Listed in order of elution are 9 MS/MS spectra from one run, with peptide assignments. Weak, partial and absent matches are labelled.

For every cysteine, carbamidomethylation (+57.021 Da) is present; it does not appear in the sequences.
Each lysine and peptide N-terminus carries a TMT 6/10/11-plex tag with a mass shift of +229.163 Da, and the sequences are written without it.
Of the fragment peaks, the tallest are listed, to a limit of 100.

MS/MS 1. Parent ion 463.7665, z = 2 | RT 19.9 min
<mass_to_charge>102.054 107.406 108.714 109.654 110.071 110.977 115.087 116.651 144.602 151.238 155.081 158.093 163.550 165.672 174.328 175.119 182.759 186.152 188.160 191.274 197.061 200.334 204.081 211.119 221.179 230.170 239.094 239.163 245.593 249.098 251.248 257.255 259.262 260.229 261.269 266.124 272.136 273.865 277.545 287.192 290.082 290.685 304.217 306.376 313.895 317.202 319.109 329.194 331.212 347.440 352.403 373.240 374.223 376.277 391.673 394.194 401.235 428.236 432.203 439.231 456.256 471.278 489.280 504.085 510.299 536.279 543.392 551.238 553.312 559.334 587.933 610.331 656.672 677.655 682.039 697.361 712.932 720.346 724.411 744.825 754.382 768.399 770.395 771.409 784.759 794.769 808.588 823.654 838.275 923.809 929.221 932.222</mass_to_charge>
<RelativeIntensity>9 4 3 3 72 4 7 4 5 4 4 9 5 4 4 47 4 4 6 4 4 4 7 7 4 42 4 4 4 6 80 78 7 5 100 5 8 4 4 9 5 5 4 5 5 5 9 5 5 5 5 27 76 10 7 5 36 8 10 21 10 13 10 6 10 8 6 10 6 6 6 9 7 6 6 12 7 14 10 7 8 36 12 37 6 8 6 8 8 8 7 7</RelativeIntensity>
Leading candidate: no reliable match

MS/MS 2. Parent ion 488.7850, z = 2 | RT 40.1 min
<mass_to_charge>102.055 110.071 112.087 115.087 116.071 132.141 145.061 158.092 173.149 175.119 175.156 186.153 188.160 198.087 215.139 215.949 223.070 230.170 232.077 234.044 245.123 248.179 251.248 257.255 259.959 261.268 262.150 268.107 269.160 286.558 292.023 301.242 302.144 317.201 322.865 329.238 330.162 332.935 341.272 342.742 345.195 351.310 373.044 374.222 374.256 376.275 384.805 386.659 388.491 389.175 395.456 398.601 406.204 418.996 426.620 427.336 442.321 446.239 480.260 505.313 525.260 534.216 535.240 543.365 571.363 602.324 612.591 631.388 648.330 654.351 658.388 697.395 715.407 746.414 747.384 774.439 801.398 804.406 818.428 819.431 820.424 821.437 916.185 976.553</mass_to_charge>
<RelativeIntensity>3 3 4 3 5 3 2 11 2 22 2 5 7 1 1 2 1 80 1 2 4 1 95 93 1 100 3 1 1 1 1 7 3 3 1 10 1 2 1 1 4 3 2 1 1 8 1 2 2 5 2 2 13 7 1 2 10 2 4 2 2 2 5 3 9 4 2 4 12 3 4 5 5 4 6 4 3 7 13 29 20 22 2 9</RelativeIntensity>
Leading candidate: VIESGSR
Assignment confidence: strong, 85%
Runners-up: anything else (very weak, 15%)
Molecular formula: C38[13C]4H74N11[15N]O14
Ion assignments: 102.055 (Imm-E), 112.087 (Imm-R-NH3), 158.092 (y1-NH3), 175.119 (y1), 230.170 (tag ion), 245.123 (y2-NH3), 262.150 (y2), 301.242 (a1), 302.144 (y3-NH3), 329.238 (b1), 389.175 (y4-NH3), 406.204 (y4), 442.321 (b2), 535.240 (y5), 543.365 (a3), 571.363 (b3), 648.330 (y6), 658.388 (b4), 697.395 (b5-H2O), 715.407 (b5), 976.553 (precursor)

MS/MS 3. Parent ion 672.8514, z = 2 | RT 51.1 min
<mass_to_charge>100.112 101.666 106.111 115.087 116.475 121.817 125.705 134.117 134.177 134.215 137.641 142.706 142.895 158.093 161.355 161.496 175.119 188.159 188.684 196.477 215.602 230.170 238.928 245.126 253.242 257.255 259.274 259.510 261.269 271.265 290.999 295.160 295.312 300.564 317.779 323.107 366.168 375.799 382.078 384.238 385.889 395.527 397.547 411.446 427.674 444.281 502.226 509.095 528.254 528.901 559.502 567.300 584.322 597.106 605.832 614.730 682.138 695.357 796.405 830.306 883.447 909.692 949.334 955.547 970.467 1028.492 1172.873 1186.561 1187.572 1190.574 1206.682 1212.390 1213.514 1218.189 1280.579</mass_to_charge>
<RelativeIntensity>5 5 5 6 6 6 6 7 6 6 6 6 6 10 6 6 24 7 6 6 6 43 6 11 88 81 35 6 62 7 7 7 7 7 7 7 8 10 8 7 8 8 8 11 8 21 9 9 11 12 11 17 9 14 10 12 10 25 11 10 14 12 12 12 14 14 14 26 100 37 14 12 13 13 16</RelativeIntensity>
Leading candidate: SSYQTSSLSR
Assignment confidence: strong, 90%
Runners-up: nothing close
Molecular formula: C53[13C]4H94N15[15N]O21
Ion assignments: 158.093 (y1-NH3), 175.119 (y1), 230.170 (tag ion), 245.126 (y2-NH3), 567.300 (b3), 695.357 (b4), 796.405 (b5), 883.447 (b6), 970.467 (b7), 1028.492 (y9)

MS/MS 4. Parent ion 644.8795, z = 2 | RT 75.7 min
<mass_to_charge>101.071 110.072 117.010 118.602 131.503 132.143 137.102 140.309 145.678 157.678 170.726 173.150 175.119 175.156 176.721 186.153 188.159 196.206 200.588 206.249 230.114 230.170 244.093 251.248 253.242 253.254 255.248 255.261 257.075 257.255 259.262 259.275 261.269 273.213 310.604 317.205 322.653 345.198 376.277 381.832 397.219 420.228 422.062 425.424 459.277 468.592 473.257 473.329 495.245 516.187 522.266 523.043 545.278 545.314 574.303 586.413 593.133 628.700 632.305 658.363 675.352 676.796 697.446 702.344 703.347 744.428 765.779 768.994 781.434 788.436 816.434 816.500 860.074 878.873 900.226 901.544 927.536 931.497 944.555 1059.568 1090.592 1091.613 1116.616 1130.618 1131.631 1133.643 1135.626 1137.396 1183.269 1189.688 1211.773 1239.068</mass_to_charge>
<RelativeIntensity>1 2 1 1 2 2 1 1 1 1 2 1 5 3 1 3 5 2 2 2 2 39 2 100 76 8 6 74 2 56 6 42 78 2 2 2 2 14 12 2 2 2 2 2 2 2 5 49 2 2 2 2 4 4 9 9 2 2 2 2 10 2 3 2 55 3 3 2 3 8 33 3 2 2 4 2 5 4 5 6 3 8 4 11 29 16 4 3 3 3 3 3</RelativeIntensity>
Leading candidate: unidentified

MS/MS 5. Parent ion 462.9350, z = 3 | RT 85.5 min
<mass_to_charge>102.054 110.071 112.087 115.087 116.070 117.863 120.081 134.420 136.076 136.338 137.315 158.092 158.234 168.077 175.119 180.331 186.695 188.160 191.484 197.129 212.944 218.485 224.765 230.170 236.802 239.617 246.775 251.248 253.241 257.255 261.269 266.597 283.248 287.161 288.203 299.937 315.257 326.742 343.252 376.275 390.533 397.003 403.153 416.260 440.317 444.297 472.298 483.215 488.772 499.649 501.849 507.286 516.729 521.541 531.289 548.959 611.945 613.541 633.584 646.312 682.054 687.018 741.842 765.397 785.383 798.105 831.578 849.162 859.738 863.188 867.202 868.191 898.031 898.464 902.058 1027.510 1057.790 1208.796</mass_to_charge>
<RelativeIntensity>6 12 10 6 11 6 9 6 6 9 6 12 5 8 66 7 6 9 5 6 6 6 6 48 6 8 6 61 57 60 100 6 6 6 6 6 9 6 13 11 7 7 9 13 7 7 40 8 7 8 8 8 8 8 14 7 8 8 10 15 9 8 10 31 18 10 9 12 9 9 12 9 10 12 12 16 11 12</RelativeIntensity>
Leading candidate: IEIRDDQLR
Assignment confidence: very strong, 98%
Runners-up: nothing close
Molecular formula: C56[13C]4H104N17[15N]O19
Ion assignments: 102.054 (Imm-E), 112.087 (Imm-R-NH3), 158.092 (y1-NH3), 175.119 (y1), 230.170 (tag ion), 288.203 (y2), 315.257 (a1), 343.252 (b1), 416.260 (y3), 444.297 (a2), 472.298 (b2), 531.289 (y4), 646.312 (y5), 785.383 (y6-NH3), 898.464 (y7-NH3), 1027.510 (y8-NH3)

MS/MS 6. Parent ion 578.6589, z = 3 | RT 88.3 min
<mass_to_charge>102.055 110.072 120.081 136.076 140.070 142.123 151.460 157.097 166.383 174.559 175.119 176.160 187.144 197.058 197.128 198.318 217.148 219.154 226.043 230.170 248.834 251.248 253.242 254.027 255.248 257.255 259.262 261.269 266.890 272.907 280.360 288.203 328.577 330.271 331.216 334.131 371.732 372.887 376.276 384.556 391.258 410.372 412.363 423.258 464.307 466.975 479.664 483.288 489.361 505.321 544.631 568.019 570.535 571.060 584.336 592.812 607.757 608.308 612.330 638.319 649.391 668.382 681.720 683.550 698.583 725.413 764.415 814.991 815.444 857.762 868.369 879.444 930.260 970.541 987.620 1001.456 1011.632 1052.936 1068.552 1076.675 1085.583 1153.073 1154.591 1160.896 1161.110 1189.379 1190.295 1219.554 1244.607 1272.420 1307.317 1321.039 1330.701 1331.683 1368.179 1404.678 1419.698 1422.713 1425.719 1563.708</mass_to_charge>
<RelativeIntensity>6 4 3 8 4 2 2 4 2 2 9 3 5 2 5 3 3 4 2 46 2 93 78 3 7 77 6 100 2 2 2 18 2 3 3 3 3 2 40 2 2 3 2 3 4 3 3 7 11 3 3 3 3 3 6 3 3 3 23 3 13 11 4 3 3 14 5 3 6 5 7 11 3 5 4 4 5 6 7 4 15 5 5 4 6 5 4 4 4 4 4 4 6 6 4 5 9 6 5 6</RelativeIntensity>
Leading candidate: NREILDDCIK
Assignment confidence: strong, 90%
Runners-up: nothing close
Molecular formula: C68[13C]8H130N18[15N]2O23S
Ion assignments: 102.055 (Imm-E), 230.170 (tag ion), 376.276 (y1), 483.288 (b2-NH3), 489.361 (y2), 612.330 (b3-NH3), 649.391 (y3), 725.413 (b4-NH3), 764.415 (y4), 879.444 (y5), 970.541 (b6), 1068.552 (b7-NH3), 1085.583 (b7)

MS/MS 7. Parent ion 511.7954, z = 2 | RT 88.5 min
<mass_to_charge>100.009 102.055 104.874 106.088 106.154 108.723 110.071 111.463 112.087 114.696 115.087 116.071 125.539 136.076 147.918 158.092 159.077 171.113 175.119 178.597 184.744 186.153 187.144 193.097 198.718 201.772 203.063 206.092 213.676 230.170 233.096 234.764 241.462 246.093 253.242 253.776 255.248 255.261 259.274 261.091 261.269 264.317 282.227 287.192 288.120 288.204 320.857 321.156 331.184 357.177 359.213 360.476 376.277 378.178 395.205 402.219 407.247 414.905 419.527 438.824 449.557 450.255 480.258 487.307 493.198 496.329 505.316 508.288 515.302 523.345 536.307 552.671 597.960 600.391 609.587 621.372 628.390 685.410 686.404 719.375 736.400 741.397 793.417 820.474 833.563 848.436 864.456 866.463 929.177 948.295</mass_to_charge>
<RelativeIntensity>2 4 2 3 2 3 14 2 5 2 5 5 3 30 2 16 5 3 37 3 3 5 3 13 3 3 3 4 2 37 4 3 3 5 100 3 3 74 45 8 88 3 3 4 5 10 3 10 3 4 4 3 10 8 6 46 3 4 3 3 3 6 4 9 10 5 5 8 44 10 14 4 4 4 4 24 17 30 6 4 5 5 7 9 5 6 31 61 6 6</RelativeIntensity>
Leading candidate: GDILGYR
Assignment confidence: very weak, 35%
Runners-up: GDIGLYR (very weak, 10%); anything else (weak, 55%)
These differ by one swap of neighbours.
Ion assignments under the best match: 112.087 (Imm-R-NH3), 136.076 (Imm-Y), 158.092 (y1-NH3), 175.119 (y1), 230.170 (tag ion), 287.192 (b1), 321.156 (y2-NH3), 378.178 (y3-NH3), 395.205 (y3), 402.219 (b2), 487.307 (a3), 508.288 (y4), 515.302 (b3), 600.391 (a4), 621.372 (y5), 628.390 (b4), 685.410 (b5), 719.375 (y6-NH3), 736.400 (y6)

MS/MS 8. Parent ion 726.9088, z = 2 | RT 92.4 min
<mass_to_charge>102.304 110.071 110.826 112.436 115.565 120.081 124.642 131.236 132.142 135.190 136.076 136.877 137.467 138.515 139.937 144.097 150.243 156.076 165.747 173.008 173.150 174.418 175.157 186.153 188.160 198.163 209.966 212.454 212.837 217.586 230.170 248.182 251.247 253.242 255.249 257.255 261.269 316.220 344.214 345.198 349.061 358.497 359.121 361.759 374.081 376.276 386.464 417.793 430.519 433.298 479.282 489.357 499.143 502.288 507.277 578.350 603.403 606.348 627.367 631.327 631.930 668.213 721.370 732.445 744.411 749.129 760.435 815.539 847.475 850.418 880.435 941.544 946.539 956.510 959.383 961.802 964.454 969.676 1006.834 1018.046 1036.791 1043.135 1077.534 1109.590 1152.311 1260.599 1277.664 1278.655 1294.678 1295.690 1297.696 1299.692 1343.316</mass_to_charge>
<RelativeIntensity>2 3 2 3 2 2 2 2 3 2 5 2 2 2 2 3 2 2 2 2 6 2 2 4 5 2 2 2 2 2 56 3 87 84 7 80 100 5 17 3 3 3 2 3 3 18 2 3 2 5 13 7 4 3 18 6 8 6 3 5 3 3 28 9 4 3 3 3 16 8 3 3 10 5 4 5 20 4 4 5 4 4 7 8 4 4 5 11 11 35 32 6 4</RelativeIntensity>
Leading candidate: no peptide assigned

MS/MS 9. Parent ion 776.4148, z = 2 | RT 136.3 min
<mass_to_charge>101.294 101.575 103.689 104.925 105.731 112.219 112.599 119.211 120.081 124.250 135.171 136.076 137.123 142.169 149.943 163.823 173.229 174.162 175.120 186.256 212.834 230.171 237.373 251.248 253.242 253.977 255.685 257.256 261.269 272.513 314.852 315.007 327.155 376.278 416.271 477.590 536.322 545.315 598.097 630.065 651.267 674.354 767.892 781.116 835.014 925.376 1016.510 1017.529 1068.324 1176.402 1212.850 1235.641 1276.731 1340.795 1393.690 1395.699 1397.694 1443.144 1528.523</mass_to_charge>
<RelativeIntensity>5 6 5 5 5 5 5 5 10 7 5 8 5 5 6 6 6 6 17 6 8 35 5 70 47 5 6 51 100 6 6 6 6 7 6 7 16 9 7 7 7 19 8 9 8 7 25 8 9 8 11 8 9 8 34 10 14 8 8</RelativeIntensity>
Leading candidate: SVEEINDFTLR
Assignment confidence: moderate, 80%
Runners-up: anything else (very weak, 20%)
Ion assignments: 120.081 (Imm-F), 175.120 (y1), 230.171 (tag ion), 416.271 (b2), 536.322 (y4), 545.315 (b3), 674.354 (b4), 767.892 (precursor-NH3^2), 1016.510 (b7), 1235.641 (y10)

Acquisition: The sample derives from Mytilus galloprovincialis. The sample: run type: fraction series; material: gills; mixed conditions: control, solvent control (acetone) and TDCPP 10 µg/L at 7 and 28 days; extract: high pH reversed-phase peptide fraction; fraction: fraction 3. The proteins were cleaved with trypsin. Data were collected on LTQ Orbitrap Elite.